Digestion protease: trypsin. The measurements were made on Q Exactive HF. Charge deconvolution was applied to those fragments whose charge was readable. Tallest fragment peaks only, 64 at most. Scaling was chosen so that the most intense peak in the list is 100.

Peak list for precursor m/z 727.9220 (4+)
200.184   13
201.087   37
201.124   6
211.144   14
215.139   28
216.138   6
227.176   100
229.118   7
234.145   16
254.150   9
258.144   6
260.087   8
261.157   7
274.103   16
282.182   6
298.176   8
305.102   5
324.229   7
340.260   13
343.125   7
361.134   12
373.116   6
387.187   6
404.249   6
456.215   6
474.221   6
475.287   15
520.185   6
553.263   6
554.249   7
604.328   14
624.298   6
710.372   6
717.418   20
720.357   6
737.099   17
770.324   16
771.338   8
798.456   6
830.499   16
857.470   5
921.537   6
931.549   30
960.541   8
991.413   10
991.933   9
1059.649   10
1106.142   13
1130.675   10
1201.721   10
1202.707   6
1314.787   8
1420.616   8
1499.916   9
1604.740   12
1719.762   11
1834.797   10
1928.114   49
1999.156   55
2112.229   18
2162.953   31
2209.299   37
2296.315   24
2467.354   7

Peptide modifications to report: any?
None to report.

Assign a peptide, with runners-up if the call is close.
* LLLTGDSPLASNNLGKLAAKTLLEAVASK: confident

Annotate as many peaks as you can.
- 234.145: y2
- 404.249: y4
- 475.287: y5
- 604.328: y6
- 717.418: y7
- 830.499: y8
- 931.549: y9
- 1059.649: y10
- 1130.675: y11
- 1201.721: y12
- 1314.787: y13
- 1499.916: y15
- 1928.114: y19
- 1999.156: y20
- 2112.229: y21
- 2209.299: y22
- 737.099: y22+++
- 2296.315: y23
- 227.176: b2
- 340.260: b3
- 921.537: b28+++
- 216.138: y2-H2O
- 201.087: EA internal
- 211.144: PL internal
- 215.139: LT internal
- 258.144: VAS internal
- 260.087: GDS internal
- 274.103: TGD internal
- 282.182: PLA internal
- 298.176: SPL internal
- 361.134: TGDS internal
- 387.187: LTGD internal

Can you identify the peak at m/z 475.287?
m/z 475.287 corresponds to y5, i.e. the last 5 residues (AVASK), charge 1+.

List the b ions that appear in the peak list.
b2, b3 and b28.